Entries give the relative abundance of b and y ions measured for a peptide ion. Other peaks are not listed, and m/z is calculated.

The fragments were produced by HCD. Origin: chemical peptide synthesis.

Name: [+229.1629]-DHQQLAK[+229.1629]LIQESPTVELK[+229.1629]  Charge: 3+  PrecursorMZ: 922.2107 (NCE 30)
640.380; 100 "b(7)^2+"
753.464; 100 "b(9)^2+"
925.530; 100 "b(12)^2+"
345.197; 80 "b(1)"
376.276; 80 "y(1)"
696.922; 80 "b(8)^2+"
817.493; 80 "b(10)^2+"
882.014; 80 "b(11)^2+"
915.571; 80 "y(6)"
489.360; 40 "y(2)"
618.402; 40 "y(3)"
1002.603; 40 "y(7)"
482.256; 20 "b(2)"
957.587; 20 "y(13)^2+"
1131.646; 20 "y(8)"
1259.704; 20 "y(9)"

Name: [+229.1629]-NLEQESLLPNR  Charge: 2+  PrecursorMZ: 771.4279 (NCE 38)
344.213; 100 "b(1)"
386.215; 75 "y(3)"
175.119; 65 "y(1)"
586.340; 58 "b(3)"
930.473; 50 "b(6)"
457.297; 38 "b(2)"
699.415; 38 "y(6)"
843.441; 32 "b(5)"
714.398; 29 "b(4)"
1043.557; 25 "b(7)"
956.516; 22 "y(8)"
499.299; 19 "y(4)"
1085.559; 13 "y(9)"
1156.641; 13 "b(8)"
1198.643; 11 "y(10)"
828.457; 10 "y(7)"
612.383; 9 "y(5)"
289.162; 5 "y(2)"

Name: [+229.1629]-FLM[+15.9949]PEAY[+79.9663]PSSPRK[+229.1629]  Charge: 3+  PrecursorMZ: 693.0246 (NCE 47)
377.239; 100 "b(1)"
490.323; 77 "b(2)"
376.276; 56 "y(1)"
450.777; 30 "y(6)^2+"
315.218; 24 "y(3)^2+"
900.546; 23 "y(6)"
637.358; 18 "b(3)"
358.734; 14 "y(4)^2+"
629.430; 12 "y(3)"
607.810; 8 "y(8)^2+"
720.858; 8 "y(10)^2+"
716.462; 4 "y(4)"
402.250; 3 "y(5)^2+"
572.292; 3 "y(7)^2+"
803.494; 3 "y(5)"
1440.709; 2 "y(10)"

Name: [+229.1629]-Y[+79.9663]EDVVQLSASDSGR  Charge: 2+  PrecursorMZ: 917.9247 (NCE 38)
319.172; 100 "y(3)"
717.269; 71 "b(3)"
816.338; 37 "b(4)"
915.406; 31 "b(5)"
1118.580; 25 "y(11)"
1043.465; 22 "b(6)"
175.119; 21 "y(1)"
473.200; 19 "b(1)"
679.301; 19 "y(7)"
920.443; 17 "y(9)"
792.385; 13 "y(8)"
1019.512; 13 "y(10)"
602.242; 12 "b(2)"
592.269; 10 "y(6)"
521.231; 8 "y(5)"
1156.549; 7 "b(7)"
1233.607; 7 "y(12)"
1362.650; 7 "y(13)"
434.199; 6 "y(4)"
1516.677; 6 "b(11)"
232.140; 5 "y(2)"
1243.581; 1 "b(8)"

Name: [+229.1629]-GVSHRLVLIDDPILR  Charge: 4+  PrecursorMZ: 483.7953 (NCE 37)
546.348; 100 "b(8)^2+"
498.340; 89 "y(4)"
489.806; 81 "b(7)^2+"
249.674; 32 "y(4)^2+"
717.917; 32 "b(11)^2+"
401.287; 30 "y(3)"
288.203; 28 "y(2)"
660.404; 27 "b(10)^2+"
175.119; 20 "y(1)"
383.730; 16 "b(5)^2+"
440.272; 16 "b(6)^2+"
728.394; 12 "y(6)"
326.873; 10 "b(7)^3+"
602.890; 10 "b(9)^2+"
613.367; 9 "y(5)"
293.850; 4 "b(6)^3+"
364.568; 4 "b(8)^3+"
440.605; 3 "b(10)^3+"
473.292; 3 "b(3)"
256.156; 2 "b(5)^3+"
386.260; 2 "b(2)"
287.192; 1 "b(1)"
307.187; 1 "y(5)^2+"
610.351; 1 "b(4)"
766.452; 1 "b(5)"
841.478; 1 "y(7)"

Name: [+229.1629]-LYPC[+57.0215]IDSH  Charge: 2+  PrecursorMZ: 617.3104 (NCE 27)
156.077; 100 "y(1)"
243.109; 94 "y(2)"
991.512; 68 "b(6)"
1078.544; 51 "b(7)"
506.318; 49 "b(2)"
358.136; 30 "y(3)"
763.401; 18 "b(4)"
343.254; 17 "b(1)"
728.303; 15 "y(6)"
876.485; 15 "b(5)"
891.367; 6 "y(7)"
471.220; 5 "y(4)"
631.250; 3 "y(5)"
603.370; 2 "b(3)"

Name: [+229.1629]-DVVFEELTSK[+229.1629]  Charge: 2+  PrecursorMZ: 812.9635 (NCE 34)
543.334; 100 "b(3)"
444.266; 89 "b(2)"
345.197; 82 "b(1)"
564.355; 50 "y(3)"
463.308; 43 "y(2)"
1082.593; 41 "y(7)"
819.445; 40 "b(5)"
677.440; 39 "y(4)"
690.402; 38 "b(4)"
806.482; 38 "y(5)"
948.488; 37 "b(6)"
376.276; 36 "y(1)"
935.525; 26 "y(6)"
1181.661; 21 "y(8)"
1061.572; 16 "b(7)"
1162.619; 9 "b(8)"
1280.730; 9 "y(9)"
1249.651; 1 "b(9)"

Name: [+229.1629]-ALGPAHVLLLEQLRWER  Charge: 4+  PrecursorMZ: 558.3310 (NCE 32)
678.393; 100 "y(10)^2+"
639.403; 91 "b(5)"
727.928; 68 "y(11)^2+"
388.734; 52 "b(6)^2+"
471.313; 34 "b(3)"
621.851; 30 "y(9)^2+"
438.269; 17 "b(7)^2+"
175.119; 16 "y(1)"
565.309; 12 "y(8)^2+"
796.457; 11 "y(12)^2+"
531.307; 10 "y(12)^3+"
444.246; 9 "y(6)^2+"
494.811; 9 "b(8)^2+"
414.291; 8 "b(2)"
301.207; 6 "b(1)"
490.241; 5 "y(3)"
568.366; 5 "b(4)"
831.976; 5 "y(13)^2+"
551.353; 4 "b(9)^2+"
776.462; 4 "b(6)"
508.767; 3 "y(7)^2+"
304.162; 2 "y(2)"
909.013; 2 "y(15)^2+"
587.337; 1 "y(14)^3+"
606.344; 1 "y(15)^3+"
607.895; 1 "b(10)^2+"
644.039; 1 "y(16)^3+"
672.416; 1 "b(11)^2+"
759.426; 1 "y(5)"
880.502; 1 "y(14)^2+"
1016.527; 1 "y(7)"

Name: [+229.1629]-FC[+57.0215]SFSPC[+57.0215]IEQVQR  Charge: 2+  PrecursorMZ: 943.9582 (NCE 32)
858.402; 100 "b(5)"
1029.515; 69 "y(8)"
377.239; 60 "b(1)"
175.119; 53 "y(1)"
530.305; 49 "y(4)"
771.370; 49 "b(4)"
1116.547; 47 "y(9)"
1510.678; 41 "y(12)"
537.269; 39 "b(2)"
624.301; 35 "b(3)"
1357.612; 27 "b(9)"
1350.647; 26 "y(11)"
1263.615; 23 "y(10)"
303.178; 14 "y(2)"
659.347; 12 "y(5)"
1485.670; 12 "b(10)"
402.246; 9 "y(3)"
1712.797; 9 "b(12)"
932.462; 6 "y(7)"
1584.739; 6 "b(11)"
515.261; 2 "y(8)^2+"
955.455; 1 "b(6)"

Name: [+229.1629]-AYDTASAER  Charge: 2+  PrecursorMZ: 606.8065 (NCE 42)
175.119; 100 "y(1)"
634.315; 75 "y(6)"
579.298; 62 "b(3)"
301.207; 34 "b(1)"
680.345; 32 "b(4)"
838.414; 29 "b(6)"
751.382; 20 "b(5)"
912.406; 17 "y(8)"
464.271; 14 "b(2)"
1038.494; 12 "b(8)"
909.452; 11 "b(7)"
462.231; 9 "y(4)"
533.268; 9 "y(5)"
375.199; 6 "y(3)"
749.342; 6 "y(7)"
304.162; 4 "y(2)"